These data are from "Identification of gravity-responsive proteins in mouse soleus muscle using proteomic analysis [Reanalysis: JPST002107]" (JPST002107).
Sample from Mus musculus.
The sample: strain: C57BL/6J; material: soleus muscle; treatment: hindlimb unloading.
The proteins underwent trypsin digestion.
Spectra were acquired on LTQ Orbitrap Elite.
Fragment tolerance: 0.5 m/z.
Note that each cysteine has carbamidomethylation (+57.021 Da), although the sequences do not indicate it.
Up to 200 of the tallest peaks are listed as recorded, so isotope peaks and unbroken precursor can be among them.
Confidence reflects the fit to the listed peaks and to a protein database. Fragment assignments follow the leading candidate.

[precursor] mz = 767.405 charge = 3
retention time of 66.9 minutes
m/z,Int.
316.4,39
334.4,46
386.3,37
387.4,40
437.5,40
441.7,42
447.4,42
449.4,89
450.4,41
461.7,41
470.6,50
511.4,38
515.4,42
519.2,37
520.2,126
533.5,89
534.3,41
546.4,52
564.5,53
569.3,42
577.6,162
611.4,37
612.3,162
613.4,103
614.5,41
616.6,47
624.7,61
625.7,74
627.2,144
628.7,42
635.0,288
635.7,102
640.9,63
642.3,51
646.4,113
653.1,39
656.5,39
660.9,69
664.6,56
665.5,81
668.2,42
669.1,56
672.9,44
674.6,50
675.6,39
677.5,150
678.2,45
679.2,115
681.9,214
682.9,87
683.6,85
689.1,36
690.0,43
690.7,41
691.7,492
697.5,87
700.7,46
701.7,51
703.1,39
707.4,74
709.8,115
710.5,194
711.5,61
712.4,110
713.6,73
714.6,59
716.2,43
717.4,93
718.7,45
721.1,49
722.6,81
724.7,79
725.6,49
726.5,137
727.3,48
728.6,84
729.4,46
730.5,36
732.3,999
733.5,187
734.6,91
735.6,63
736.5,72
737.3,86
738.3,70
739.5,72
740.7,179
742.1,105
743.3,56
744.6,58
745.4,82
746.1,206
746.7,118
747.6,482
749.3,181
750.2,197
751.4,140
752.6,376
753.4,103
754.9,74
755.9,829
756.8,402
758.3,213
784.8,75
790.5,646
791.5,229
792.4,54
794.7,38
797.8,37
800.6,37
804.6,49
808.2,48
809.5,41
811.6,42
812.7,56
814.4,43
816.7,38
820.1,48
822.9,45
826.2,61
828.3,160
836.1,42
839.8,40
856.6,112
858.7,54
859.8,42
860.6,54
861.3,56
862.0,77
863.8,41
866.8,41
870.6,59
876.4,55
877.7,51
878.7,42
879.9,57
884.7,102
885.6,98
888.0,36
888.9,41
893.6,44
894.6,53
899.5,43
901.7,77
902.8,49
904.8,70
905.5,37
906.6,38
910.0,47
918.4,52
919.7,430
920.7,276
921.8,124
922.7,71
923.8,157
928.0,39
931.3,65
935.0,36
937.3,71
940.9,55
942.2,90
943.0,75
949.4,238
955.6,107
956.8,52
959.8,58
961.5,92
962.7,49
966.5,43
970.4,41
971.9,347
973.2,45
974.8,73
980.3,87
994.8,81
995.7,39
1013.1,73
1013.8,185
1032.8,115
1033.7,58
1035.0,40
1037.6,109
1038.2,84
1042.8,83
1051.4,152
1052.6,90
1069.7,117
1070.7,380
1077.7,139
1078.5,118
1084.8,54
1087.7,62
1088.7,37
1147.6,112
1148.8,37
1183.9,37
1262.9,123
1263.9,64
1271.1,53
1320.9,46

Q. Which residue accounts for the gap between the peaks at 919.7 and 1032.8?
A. gap=113.1; residue=leucine or isoleucine (L/I); residue mass=113.1

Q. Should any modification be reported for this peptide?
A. Modifications to report: none.

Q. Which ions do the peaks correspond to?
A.
- 520.2: b9^2+
- 533.5: y4
- 534.3: y4 isotope
- 577.6: b10^2+
- 635.0: b11^2+
- 646.4: y5
- 665.5: b6-H2O
- 683.6: b6
- 691.7: b12^2+
- 745.4: y13^2+
- 755.9: b13^2+
- 790.5: y7
- 791.5: y7 isotope
- 811.6: b7
- 828.3: b15^2+
- 884.7: b16^2+
- 919.7: y8
- 920.7: y8 isotope
- 949.4: b17^2+
- 994.8: y17^2+
- 1032.8: y9
- 1033.7: y9 isotope
- 1051.4: y18^2+
- 1077.7: b19^2+
- 1147.6: y10
- 1148.8: y10 isotope
- 1262.9: y11
- 1263.9: y11 isotope

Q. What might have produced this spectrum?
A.
* AKIKLEQQVDDLEGSLEQEK	firm

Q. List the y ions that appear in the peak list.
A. y4, y5, y7, y8, y9, y10, y11, y13, y17 and y18.

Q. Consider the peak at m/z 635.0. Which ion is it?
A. The m/z 635.0 peak is b11^2+, meaning the first 11 residues (AKIKLEQQVDD), charge 2+.

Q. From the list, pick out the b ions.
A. b6, b7, b9, b10, b11, b12, b13, b15, b16, b17 and b19.